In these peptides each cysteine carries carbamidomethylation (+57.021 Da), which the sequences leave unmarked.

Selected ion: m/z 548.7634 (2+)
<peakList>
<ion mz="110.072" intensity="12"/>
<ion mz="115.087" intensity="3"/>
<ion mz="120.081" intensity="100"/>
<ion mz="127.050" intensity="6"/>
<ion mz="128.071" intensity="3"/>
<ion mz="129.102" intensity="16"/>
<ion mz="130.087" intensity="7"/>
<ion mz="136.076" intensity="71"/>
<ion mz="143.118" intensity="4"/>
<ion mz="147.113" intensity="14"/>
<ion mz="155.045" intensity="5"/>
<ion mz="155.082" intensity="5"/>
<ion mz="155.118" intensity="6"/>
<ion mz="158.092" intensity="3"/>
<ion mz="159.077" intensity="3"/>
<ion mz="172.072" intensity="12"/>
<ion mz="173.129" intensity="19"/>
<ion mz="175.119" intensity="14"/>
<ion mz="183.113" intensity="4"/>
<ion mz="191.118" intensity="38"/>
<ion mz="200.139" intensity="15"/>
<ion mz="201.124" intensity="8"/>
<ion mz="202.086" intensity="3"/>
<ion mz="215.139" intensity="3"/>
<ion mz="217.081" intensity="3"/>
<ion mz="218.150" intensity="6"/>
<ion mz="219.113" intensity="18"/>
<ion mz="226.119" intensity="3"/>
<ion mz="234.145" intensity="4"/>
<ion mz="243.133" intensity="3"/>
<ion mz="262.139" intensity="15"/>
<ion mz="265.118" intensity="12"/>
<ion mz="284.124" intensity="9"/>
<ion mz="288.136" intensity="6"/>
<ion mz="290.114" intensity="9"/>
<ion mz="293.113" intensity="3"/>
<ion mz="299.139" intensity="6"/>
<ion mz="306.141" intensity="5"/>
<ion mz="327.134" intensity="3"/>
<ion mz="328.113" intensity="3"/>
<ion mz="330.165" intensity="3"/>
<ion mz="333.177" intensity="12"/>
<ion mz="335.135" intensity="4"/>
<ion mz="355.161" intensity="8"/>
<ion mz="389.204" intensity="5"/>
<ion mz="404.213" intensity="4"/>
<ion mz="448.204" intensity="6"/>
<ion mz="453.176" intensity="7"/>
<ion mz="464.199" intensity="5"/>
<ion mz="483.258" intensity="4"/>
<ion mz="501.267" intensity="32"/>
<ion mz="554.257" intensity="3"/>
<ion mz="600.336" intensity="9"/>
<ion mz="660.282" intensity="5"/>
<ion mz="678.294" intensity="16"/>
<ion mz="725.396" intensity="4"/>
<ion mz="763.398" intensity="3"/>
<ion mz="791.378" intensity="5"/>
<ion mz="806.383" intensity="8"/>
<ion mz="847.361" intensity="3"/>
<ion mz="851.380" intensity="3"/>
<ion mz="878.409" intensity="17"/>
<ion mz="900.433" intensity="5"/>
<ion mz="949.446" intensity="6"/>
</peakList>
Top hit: FASIETDADK 99%
Chemical formula: C47H73N11O19
Monoisotopic mass: 1095.5084 Da
Precursor mass error: +3.5 ppm
Bond coverage: 8 of 9
Peak labels:
120.081 → imm(F)
129.102 → y1-H2O
130.087 → y1-NH3
147.113 → y1
159.077 → int(AS)
173.129 → int(SI-CO)
183.113 → int(SI-H2O)
191.118 → a2
201.124 → int(SI)
215.139 → int(IE-CO)
217.081 → int(TD)
219.113 → b2
243.133 → int(IE)
262.139 → y2
288.136 → b3-H2O
306.141 → b3
330.165 → int(SIE)
333.177 → y3
448.204 → y4
660.282 → y6-H2O
678.294 → y6
791.378 → y7
878.409 → y8
949.446 → y9

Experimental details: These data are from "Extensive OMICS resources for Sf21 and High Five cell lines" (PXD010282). Species in the dataset: Spodoptera frugiperda and Trichoplusia ni. The sample: strain: Sf21; material: cells; extract: tryptic peptides, high pH reversed-phase prefractionated; method: MaxQuant Andromeda peak list, HCD FTMS. The peptides come from proteins digested with trypsin. The peak lists were processed by MaxQuant, which moves fragments of known charge to their 1+ m/z.